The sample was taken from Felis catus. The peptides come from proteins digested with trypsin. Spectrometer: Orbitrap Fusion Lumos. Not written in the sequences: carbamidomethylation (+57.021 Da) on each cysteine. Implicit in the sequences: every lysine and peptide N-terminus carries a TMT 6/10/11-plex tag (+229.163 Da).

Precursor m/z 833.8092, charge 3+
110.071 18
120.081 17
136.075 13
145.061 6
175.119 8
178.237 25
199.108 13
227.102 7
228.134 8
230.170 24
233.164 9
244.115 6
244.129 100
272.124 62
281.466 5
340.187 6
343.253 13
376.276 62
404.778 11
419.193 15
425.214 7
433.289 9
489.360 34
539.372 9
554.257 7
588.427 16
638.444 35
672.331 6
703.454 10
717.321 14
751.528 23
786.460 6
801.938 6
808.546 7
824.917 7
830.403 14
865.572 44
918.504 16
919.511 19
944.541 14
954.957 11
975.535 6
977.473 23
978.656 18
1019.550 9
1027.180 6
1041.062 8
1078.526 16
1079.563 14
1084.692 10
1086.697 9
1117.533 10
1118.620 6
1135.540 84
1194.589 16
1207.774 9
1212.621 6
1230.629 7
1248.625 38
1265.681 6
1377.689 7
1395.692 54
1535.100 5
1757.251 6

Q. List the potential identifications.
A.
1) LPVVIGGLLDVDCSEDVIK (0.99)

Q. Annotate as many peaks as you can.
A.
376.276,y1
489.360,y2
588.427,y3
703.454,y4
1079.563,y7
1194.589,y8
343.253,b1
539.372,b3
638.444,b4
751.528,b5
808.546,b6
865.572,b7
978.656,b8
228.134,internal IGG
230.170,whole tag

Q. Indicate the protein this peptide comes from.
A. Clathrin heavy chain (CLTC, A0ABI7Z5T9), residues 812 to 830.

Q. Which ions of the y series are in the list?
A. y1, y2, y3, y4, y7 and y8.

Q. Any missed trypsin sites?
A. Zero missed sites.